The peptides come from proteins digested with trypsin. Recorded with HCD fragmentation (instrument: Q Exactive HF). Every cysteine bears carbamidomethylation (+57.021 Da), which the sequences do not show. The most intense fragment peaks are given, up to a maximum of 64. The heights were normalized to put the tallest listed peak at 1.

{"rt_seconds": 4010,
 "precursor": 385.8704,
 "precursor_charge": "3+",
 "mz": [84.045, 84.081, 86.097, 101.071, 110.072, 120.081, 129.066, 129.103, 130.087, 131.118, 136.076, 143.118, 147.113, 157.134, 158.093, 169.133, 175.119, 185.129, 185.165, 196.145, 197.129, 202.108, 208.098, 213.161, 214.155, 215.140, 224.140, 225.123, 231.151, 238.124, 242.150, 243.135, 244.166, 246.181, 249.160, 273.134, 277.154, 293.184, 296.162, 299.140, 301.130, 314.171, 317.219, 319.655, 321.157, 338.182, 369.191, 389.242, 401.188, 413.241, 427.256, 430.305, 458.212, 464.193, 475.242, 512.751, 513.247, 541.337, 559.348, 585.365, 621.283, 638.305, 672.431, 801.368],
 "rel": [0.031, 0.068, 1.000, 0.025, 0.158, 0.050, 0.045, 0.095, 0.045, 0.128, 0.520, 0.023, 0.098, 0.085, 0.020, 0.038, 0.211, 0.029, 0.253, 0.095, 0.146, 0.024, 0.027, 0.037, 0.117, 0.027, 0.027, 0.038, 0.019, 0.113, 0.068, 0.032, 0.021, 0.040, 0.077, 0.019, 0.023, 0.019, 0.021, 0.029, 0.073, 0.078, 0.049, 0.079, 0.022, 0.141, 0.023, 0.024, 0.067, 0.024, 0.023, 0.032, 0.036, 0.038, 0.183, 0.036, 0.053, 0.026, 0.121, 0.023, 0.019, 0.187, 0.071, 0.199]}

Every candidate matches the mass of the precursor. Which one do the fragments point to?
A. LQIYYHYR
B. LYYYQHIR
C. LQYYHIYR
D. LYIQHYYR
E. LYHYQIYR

Option A. The b and y ions that match come to 9 for A, 2 for B, 3 for C, 5 for D and 3 for E.

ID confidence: 99%
Ion assignments: 84.045 is imm. Q-NH3, 86.097 is imm. L/I, 101.071 is imm. Q, 110.072 is imm. H, 136.076 is imm. Y, 158.093 is y1-NH3, 175.119 is y1, 214.155 is a2, 224.140 is b2-H2O, 225.123 is b2-NH3, 238.124 is y3++, 242.150 is b2, 249.160 is int IY-CO, 273.134 is int YH-CO, 277.154 is int IY, 301.130 is int YH, 319.655 is y4++, 321.157 is y2-NH3, 338.182 is y2, 401.188 is y5++, 458.212 is y3-NH3, 464.193 is int YYH, 475.242 is y3, 513.247 is y7-NH3++, 621.283 is y4-NH3, 638.305 is y4, 801.368 is y5